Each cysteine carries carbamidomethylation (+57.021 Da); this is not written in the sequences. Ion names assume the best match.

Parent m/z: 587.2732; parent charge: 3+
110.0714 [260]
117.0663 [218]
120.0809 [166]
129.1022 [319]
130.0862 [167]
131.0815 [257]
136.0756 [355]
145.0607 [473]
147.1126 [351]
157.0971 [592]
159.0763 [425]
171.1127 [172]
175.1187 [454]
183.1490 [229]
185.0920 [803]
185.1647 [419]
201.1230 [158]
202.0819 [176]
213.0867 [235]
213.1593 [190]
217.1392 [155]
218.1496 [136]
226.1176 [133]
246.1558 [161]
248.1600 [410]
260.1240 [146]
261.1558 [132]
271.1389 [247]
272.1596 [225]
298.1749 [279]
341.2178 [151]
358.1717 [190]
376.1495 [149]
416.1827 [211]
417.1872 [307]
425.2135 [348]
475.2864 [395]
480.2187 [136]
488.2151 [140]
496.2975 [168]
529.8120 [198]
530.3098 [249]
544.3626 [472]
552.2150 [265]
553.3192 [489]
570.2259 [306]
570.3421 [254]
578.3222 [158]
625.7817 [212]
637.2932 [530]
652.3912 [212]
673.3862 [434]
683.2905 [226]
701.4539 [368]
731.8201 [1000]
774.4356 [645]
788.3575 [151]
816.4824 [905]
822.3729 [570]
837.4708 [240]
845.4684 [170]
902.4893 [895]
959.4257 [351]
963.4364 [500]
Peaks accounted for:
- 175.1187: y1 +R
- 425.2135: y3 +SY
- 637.2932: y5 +PD
- 822.3729: y7 +GQ
- 959.4257: y8 +H
- 480.2187: y8++
- 625.7817: y10++ +YQ
- 683.2905: y11++ +D
- 731.8201: y12++ +P
- 488.2151: y12+++
- 788.3575: y13++ +L
- 185.0920: b2 +SP
- 298.1749: b3 +L
- 157.0971: a2
- 376.1495: int PDY
- 110.0714: imm(H)
- 136.0756: imm(Y)
Match: SPLPDYQHGQPDSYR (very high)
Modifications: none
Formula: C77H110N22O26
Share of listed intensity explained: 32%
Measured neutral mass: 1758.798 Da
Residues whose order the peaks leave open: S1-P2, Y6-Q7, G9-Q10, P11-D12, S13-Y14
Likely interfering peptide: SALGATGGVEIAK [z=2] - y1 147.1126, b2 159.0763, y2 218.1496, b3 272.1596, y7 673.3862, y8 774.4356, y9 845.4684, y10 902.4893

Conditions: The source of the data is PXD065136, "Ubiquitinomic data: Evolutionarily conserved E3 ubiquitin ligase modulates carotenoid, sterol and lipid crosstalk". The sample was prepared from Phaffia rhodozyma. Experimental condition: strain: CBS 6938; material: cells; time: 12 h culture; extract: K-ε-GG ubiquitin remnant peptide enrichment. Enzymatic digestion was performed using trypsin. Instrument used: Q Exactive HF-X. Fragmentation used: HCD.